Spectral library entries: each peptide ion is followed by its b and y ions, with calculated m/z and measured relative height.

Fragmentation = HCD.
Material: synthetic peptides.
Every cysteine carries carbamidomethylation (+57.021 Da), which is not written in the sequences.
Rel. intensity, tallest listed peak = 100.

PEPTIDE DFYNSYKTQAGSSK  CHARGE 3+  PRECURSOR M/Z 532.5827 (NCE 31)
147.113	9	y1
234.145	12	y2
263.103	31	b2
321.177	6	y3
378.198	14	y4
403.722	11	y8^2
426.166	3	b3
449.235	22	y5
485.254	10	y9^2
528.770	37	y10^2
577.294	37	y6
585.791	68	y11^2
667.323	100	y12^2
678.342	50	y7
740.857	2	y13^2
806.437	26	y8
969.500	13	y9
1056.532	13	y10

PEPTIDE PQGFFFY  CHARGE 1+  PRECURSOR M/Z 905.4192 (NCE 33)
182.081	1	y1
226.119	99	b2
283.140	100	b3
329.150	24	y2
430.208	84	b4
476.218	3	y3
577.277	33	b5
724.345	12	b6
808.366	1	y6

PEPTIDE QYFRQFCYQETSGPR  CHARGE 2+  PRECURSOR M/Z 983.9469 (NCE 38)
175.119	36	y1
272.172	21	y2
292.129	41	b2
329.193	27	y3
416.225	35	y4
439.198	12	b3
517.273	100	y5
595.299	48	b4
646.315	31	y6
723.357	13	b5
774.374	35	y7
870.426	14	b6
919.918	12	y14^2
937.437	46	y8
1030.456	12	b7
1097.468	60	y9
1193.520	19	b8
1244.536	84	y10
1321.578	18	b9
1372.595	67	y11
1450.621	28	b10
1551.669	12	b11

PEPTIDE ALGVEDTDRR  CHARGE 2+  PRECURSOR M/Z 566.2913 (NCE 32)
175.119	50	y1
185.128	25	b2
242.150	50	b3
331.220	100	y2
331.664	25	y5^2
341.218	12	b4
474.231	50	y8^2
530.773	38	y9^2
547.295	25	y4
791.364	12	y6
801.362	12	b8

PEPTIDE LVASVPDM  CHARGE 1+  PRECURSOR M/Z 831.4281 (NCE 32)
213.160	45	b2
265.085	10	y2
284.197	21	b3
362.138	100	y3
371.229	35	b4
461.206	5	y4
470.297	4	b5

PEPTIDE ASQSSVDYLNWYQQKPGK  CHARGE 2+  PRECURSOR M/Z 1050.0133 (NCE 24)
301.187	100	y3
429.282	23	y4
557.341	16	y5
675.294	21	b7
685.399	24	y6
838.358	17	b8
848.462	34	y7
863.433	25	y14^2
906.949	39	y15^2
951.442	30	b9
970.979	18	y16^2
1034.542	21	y8
1148.585	57	y9
1261.669	24	y10
1424.732	46	y11
1539.759	60	y12
1670.745	19	b14
1798.839	36	b15

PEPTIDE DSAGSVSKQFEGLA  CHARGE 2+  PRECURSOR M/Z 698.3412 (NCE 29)
203.066	37	b2
203.139	49	y2
260.160	20	y3
274.103	17	b3
331.125	36	b4
389.203	9	y4
418.157	32	b5
430.709	5	b9^2
504.243	7	b10^2
517.225	15	b6
536.271	6	y5
568.765	11	b11^2
597.275	35	b12^2
604.257	13	b7
664.330	9	y6
732.352	10	b8
792.425	25	y7
860.411	43	b9
879.457	82	y8
978.525	31	y9
1007.479	29	b10
1065.557	22	y10
1122.579	39	y11
1136.522	35	b11
1193.543	100	b12

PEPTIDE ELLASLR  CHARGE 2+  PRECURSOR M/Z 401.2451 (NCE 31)
175.119	27	y1
243.134	11	b2
280.182	4	y5^2
288.203	8	y2
375.235	47	y3
446.272	100	y4
559.356	73	y5
672.440	3	y6